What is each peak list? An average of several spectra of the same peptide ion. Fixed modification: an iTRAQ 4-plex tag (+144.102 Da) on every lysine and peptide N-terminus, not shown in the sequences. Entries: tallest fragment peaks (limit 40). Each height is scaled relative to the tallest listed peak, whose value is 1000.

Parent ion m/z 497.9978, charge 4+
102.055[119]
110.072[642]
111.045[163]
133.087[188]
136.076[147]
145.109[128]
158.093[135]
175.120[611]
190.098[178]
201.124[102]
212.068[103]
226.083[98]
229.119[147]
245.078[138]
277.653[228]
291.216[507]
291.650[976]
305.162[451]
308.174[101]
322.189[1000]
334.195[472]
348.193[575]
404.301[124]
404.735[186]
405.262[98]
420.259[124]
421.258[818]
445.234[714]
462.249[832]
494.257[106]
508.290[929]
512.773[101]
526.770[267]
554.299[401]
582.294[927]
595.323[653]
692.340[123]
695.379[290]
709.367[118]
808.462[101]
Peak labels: 175.120 [y1 +R]; 322.189 [y2 +F]; 421.258 [y3 +V]; 508.290 [y4 +S]; 595.323 [y5 +S]; 709.367 [y6 +N]; 308.174 [b1 +Y]; 445.234 [b2 +H]; 582.294 [b3 +H]; 291.650 [b3^2]; 695.379 [b4 +I]; 348.193 [b4^2]; 808.462 [b5 +L]; 404.735 [b5^2]; 462.249 [b6^2 +D]; 526.770 [b7^2 +E]; 158.093 [y1-NH3]; 305.162 [y2-NH3]; 692.340 [y6-NH3]; 554.299 [a3]; 201.124 [int(LD-CO)]; 229.119 [int(LD)]; 245.078 [int(DE)]; 102.055 [imm. E]; 110.072 [imm. H]; 136.076 [imm. Y]; 145.109 [cleaved tag]
Plausible peptides: {"YHHILDENNNSSVFR": "99%"}
Modifications: only the fixed ones; Molecular formula: C84[13C]3H129N26[15N]O27; Calculated monoisotopic mass: 1987.9622 Da; Bond coverage: 13 of 14

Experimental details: The sample derives from Plasmodium falciparum. Fragmentation | HCD.